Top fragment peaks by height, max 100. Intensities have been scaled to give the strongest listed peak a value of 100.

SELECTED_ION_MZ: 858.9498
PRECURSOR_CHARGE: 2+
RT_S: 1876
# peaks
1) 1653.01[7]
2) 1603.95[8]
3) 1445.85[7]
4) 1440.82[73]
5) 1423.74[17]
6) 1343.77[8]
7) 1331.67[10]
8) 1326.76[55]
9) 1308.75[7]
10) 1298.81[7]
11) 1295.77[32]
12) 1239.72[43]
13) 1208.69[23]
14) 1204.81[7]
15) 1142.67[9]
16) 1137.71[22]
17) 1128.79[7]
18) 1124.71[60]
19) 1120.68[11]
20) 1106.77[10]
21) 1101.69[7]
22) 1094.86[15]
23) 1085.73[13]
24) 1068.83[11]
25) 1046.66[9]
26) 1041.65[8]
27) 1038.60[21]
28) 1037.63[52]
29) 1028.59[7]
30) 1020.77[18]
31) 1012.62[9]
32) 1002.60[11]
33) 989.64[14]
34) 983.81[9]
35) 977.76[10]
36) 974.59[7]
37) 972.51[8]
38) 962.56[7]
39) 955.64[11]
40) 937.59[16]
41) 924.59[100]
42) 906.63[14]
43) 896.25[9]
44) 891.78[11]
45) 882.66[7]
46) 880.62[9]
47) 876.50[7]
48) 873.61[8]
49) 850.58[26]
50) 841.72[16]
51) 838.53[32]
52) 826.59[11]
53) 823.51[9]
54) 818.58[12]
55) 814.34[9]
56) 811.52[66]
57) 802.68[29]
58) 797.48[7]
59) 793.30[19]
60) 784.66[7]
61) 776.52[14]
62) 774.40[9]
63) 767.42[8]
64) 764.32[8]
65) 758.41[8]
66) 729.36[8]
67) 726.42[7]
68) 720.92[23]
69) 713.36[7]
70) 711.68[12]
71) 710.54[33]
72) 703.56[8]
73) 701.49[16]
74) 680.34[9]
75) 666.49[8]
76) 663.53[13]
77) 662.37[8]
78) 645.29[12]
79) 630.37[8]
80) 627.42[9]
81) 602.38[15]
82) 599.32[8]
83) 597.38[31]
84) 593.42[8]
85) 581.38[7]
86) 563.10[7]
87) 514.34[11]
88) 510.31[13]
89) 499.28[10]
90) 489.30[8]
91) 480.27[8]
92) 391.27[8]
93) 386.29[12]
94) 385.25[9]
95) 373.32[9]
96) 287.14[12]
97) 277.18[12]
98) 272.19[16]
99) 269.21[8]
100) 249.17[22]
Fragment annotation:
* 272.19 = y2
* 373.32 = y3
* 510.31 = y4
* 597.38 = y5
* 710.54 = y6
* 811.52 = y7
* 924.59 = y8
* 1037.63 = y9
* 1124.71 = y10
* 563.10 = y10^2
* 1239.72 = y11
* 1326.76 = y12
* 1440.82 = y13
* 720.92 = y13^2
* 1603.95 = y14
* 802.68 = y14^2
* 277.18 = b2
* 391.27 = b3
* 593.42 = b5
* 680.34 = b6
* 1120.68 = b10
* 1445.85 = b13
* 1308.75 = y12-H2O
* 1423.74 = y13-NH3
* 662.37 = b6-H2O
* 989.64 = b9-H2O
* 249.17 = a2
* 906.63 = b8 or y8-H2O
* 711.68 = y6 isotope
* 1038.60 = y9 isotope
Match: IYNSDSILTLSHTPR
Chance of being right: 99%
Elemental formula: C75H121N21O25
Monoisotopic mass: 1715.8842 Da
Error: +0.5 ppm
Share of listed intensity explained: 50%
Bonds covered: 13 of 14

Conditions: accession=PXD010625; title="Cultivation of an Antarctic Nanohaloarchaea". The sample: run type: fraction series; organism: Candidatus Nanohaloarchaeum antarcticus with Halorubrum lacusprofundi (enrichment co-culture); material: cells (whole cell protein extract); extract: SDS-PAGE gel slice, in-gel trypsin digest; fraction: gel slice 52-95 kDa. Protein digestion was performed with trypsin. Instrument used: Orbitrap Fusion Lumos. Expect fragment mass errors of up to 0.5 m/z.